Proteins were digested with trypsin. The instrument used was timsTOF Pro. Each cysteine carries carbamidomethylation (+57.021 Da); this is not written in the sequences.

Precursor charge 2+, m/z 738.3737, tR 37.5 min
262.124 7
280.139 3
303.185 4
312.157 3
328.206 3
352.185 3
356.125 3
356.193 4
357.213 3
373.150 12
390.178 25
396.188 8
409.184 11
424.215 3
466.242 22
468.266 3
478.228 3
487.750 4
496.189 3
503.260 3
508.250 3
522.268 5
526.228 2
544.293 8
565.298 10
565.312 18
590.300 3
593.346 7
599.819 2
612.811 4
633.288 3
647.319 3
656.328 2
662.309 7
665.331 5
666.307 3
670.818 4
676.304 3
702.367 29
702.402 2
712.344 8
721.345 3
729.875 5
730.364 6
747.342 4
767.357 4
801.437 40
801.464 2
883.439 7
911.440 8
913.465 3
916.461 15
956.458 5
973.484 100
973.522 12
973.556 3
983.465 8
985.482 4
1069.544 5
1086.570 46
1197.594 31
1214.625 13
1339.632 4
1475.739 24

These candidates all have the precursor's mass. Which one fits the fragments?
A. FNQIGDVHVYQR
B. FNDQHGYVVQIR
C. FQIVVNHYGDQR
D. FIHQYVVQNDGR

Best fit: A
Matched b and y ions stand at 12 for A, 2 for B, 0 for C and 1 for D.

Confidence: 99%
Ions assigned: 973.484 y(8) | 1086.570 y(9) | 801.437 y(6) | 1197.594 y(10)-NH3 | 702.367 y(5) | 390.178 b(3) | 1475.739 p | 466.242 y(3) | 565.312 y(4) | 916.461 y(7) | 1214.625 y(10) | 373.150 b(3)-NH3 | 409.184 internal-GDVH | 911.440 b(8) | 883.439 a(8) | 262.124 b(2) | 956.458 y(8)-NH3 | 1069.544 y(9)-NH3 | 356.193 internal-NQI | 503.260 b(4) | 656.328 y(11)-NH3++